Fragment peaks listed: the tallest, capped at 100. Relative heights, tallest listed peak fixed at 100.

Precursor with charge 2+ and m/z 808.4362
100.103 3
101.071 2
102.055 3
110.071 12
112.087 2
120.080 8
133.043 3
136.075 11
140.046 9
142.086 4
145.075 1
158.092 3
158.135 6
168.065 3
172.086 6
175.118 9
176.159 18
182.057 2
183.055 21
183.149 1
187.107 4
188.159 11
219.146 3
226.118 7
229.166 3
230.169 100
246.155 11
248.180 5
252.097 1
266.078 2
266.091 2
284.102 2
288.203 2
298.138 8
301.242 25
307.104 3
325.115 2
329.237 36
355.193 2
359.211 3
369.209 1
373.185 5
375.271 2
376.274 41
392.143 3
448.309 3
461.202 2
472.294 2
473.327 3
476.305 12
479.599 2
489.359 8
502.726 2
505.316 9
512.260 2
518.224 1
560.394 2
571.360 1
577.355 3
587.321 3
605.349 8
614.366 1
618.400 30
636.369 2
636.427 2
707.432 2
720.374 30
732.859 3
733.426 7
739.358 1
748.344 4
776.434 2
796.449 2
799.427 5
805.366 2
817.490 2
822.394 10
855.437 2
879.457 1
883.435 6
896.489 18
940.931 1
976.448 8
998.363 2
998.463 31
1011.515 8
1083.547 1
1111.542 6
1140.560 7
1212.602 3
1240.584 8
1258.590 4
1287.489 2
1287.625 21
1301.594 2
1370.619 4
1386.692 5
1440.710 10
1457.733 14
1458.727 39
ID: (tmt)-VFEDYDLEK(tmt)
ID confidence: near certain
Modifications: a TMT 6/10/11-plex tag on the N-terminus and a TMT 6/10/11-plex tag on K9
Elemental formula: C69[13C]8H116N12[15N]2O23
Theoretical neutral mass: 1614.8547 Da
Error: +2.0 ppm
Bonds covered: 8 of 8
From protein: Methionine synthase (NEMVEDRAFT_v1g245922, A7SKT1)
Protein positions: 874-882
Neutral mass: 1614.858 Da
Residues the ladder does not order: none
What each peak is: 102.055 Imm-E | 120.080 Imm-F | 136.075 Imm-Y | 230.169 whole tag | 301.242 a1 | 329.237 b1 | 376.274 y1 | 392.143 internal FED | 448.309 a2 | 476.305 b2 | 505.316 y2 | 577.355 a3 | 605.349 b3 | 618.400 y3 | 720.374 b4 | 733.426 y4 | 799.427 parent-H2O²⁺ | 855.437 a5 | 879.457 y5-NH3 | 883.435 b5 | 896.489 y5 | 998.463 b6 | 1011.515 y6 | 1083.547 a7 | 1111.542 b7 | 1140.560 y7 | 1240.584 b8 | 1287.625 y8

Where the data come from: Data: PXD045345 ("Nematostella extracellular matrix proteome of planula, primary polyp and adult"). Taxon: Nematostella vectensis. The sample: material: decellularized mesoglea (extracellular matrix). Peptides were generated by digestion with trypsin. For these measurements the instrument was Q Exactive.